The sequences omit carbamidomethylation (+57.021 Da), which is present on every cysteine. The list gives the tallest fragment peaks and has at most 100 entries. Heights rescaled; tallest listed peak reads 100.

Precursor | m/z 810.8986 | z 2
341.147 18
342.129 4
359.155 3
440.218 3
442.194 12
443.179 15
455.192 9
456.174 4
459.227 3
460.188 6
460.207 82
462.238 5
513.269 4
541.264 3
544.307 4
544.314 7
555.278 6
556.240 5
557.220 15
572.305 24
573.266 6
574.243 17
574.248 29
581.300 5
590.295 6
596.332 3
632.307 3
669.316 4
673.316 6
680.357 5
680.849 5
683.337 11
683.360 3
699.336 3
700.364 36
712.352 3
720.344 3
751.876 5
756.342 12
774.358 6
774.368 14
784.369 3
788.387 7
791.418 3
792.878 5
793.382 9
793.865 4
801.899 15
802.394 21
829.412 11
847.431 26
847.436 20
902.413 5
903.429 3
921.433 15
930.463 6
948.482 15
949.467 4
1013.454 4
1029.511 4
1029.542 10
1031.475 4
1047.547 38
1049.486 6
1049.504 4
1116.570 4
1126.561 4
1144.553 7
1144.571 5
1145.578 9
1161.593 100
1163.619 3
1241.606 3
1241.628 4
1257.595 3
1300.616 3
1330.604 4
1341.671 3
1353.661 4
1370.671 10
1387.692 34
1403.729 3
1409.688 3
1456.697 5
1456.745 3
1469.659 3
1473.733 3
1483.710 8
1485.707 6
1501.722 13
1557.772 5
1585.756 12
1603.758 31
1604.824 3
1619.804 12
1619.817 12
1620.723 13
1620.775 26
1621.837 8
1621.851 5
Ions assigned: 1161.593 = b10; 460.207 = y4; 1047.547 = b9; 700.364 = b6; 1387.692 = b12; 574.248 = y5; 847.431 = b7; 572.305 = b5; 802.394 = precursor-NH3++; 341.147 = internal-NPE; 443.179 = y4-NH3; 801.899 = precursor-H2O++; 948.482 = b8; 557.220 = y5-NH3; 921.433 = y8; 1501.722 = b13; 442.194 = b4-NH3; 683.337 = b6-NH3; 1370.671 = b12-NH3; 1029.542 = b9-H2O; 455.192 = internal-NPEN; 1483.710 = b13-H2O; 544.314 = a5; 555.278 = b5-NH3; 930.463 = b8-H2O; 1049.486 = y9; 673.316 = y6; 774.358 = y7; 1144.571 = b10-NH3; 581.300 = b10++; 556.240 = y5-H2O; 462.238 = internal-FTVN; 1031.475 = y9-H2O; 1473.733 = a13; 440.218 = internal-VNPE; 903.429 = y8-H2O; 1241.606 = b11-NH3
Candidates, best first: {"SKENIQFTVNPENT": "very high, 99%"}
Molecular formula: C69H109N19O26
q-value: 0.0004
Precursor neutral mass: 1619.783 Da
Specificity: one end was not made by the enzyme
Order not shown by the fragments: S1-I5, P11-E12

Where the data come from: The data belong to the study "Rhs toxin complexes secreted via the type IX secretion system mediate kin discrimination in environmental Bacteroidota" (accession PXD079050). The sample derives from Chryseobacterium nematophagum. Protease: trypsin. Data acquired on timsTOF HT.